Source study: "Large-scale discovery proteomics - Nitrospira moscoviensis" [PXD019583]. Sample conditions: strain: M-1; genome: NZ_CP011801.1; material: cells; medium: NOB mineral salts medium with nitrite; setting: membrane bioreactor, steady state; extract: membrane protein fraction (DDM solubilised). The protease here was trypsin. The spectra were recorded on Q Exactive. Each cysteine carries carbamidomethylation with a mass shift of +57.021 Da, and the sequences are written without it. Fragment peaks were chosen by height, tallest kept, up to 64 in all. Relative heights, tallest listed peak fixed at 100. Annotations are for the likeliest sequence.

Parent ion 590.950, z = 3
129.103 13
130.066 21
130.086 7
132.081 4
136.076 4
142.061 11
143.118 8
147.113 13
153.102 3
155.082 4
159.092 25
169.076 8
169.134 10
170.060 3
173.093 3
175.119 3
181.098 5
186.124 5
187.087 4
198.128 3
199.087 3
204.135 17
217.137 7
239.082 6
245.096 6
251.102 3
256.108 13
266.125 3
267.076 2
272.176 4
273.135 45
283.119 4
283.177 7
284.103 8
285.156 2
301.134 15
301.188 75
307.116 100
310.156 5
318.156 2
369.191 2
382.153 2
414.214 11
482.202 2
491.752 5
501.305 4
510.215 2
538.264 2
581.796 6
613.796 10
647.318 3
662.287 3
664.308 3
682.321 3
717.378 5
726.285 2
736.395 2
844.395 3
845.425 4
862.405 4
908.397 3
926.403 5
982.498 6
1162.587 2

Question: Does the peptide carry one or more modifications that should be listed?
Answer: Yes. On the peptide: oxidation on M6.

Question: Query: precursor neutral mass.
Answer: Computed: 1769.828 Da. Method: (m/z − 1.00728) × 3.

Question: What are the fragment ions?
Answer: 147.11 y1 +K, 204.14 y2 +G, 301.19 y3 +P, 501.31 y5 +SL, 717.38 y7 +TD, 982.50 y9 +HQ, 491.75 y9++, 613.80 y11++ +PM[Oxidation], 414.21 b3 +NWL, 926.40 b7, 129.10 y1-H2O, 130.09 y1-NH3, 186.12 y2-H2O, 283.18 y3-H2O, 1162.59 y11-CH4SO, 581.80 y11-CH4SO++, 283.12 b2-H2O, 284.10 b2-NH3, 862.41 b7-CH4SO, 908.40 b7-H2O, 273.14 a2, 155.08 internal-PG, 245.10 internal-PM[Oxidation], 266.13 internal-HQ, 382.15 internal-PM[Oxidation]H, 482.20 internal-HQTD, 510.22 internal-PM[Oxidation]HQ, 726.29 internal-PM[Oxidation]HQTD, 159.09 immonium W

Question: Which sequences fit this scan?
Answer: NWLMPM[Oxidation]HQTDSLPGK 0.95

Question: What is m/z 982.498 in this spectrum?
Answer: Identity of m/z 982.498: y9 - the last 9 residues (HQTDSLPGK), charge 1+.

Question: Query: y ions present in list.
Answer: y1, y2, y3, y5, y7, y9 and y11.